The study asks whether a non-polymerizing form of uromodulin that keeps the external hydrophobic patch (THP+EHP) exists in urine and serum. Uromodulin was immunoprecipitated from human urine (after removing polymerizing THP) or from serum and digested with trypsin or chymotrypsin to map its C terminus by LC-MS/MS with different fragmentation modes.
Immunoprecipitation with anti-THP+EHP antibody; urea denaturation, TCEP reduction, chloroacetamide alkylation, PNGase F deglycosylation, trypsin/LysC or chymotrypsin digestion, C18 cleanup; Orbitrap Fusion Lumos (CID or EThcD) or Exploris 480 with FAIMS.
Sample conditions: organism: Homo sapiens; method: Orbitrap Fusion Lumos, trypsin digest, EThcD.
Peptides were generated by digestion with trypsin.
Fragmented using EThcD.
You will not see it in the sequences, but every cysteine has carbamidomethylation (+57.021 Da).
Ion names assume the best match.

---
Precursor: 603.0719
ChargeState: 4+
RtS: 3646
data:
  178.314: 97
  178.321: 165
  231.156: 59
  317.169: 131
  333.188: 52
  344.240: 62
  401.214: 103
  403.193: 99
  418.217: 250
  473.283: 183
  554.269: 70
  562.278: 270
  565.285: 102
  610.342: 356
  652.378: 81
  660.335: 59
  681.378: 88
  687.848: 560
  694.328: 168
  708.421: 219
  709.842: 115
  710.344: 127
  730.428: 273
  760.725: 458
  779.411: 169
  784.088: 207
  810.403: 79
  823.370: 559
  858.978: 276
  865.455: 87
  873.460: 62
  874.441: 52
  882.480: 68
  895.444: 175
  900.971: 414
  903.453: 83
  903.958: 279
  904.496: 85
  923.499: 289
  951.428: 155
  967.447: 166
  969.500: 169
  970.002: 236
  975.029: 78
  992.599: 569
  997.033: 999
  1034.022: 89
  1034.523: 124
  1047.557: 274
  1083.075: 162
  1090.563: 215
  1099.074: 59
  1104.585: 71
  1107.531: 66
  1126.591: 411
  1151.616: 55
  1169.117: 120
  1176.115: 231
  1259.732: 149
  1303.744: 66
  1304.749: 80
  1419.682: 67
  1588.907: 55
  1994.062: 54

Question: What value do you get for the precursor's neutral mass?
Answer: It comes to 2408.258 Da, via (m/z − 1.00728) × 4.

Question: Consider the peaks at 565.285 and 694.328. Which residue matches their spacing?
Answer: Observed 129.043, residue mass 129.043, matched to glutamate (E).

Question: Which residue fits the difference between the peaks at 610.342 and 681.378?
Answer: The two peaks differ by 71.036; this matches alanine (A), residue mass 71.037.

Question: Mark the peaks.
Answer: c2+ 231.156; z3+ 317.169; y3+ 333.188; c3+ 344.240; z4+ 418.217; c4+ 473.283; z9++ 554.269; y9++ 562.278; z5+ 565.285; c5+ 610.342; c12++ 652.378; y11++ 660.335; c6+ 681.378; z6+ 694.328; z12++ 709.842; y6+ 710.344; c13++ 730.428; z20+++ 779.411; z7+ 823.370; c15++ 858.978; z15++ 865.455; y15++ 873.460; z16++ 900.971; c16++ 923.499; z8+ 951.428; y8+ 967.447; z17++ 969.500; z17++ 13C 970.002; c9+ 992.599; c17++ 997.033; z18++ 1034.022; z18++ 13C 1034.523; c18++ 1047.557; c19++ 1083.075; z19++ 1090.563; z9+ 1107.531; c20++ 1126.591; c12+ 1303.744; c12+ 13C 1304.749; z12+H+ 1419.682

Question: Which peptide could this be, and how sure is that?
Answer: GRLEHAVVLDPVRQEEFTASR [very high]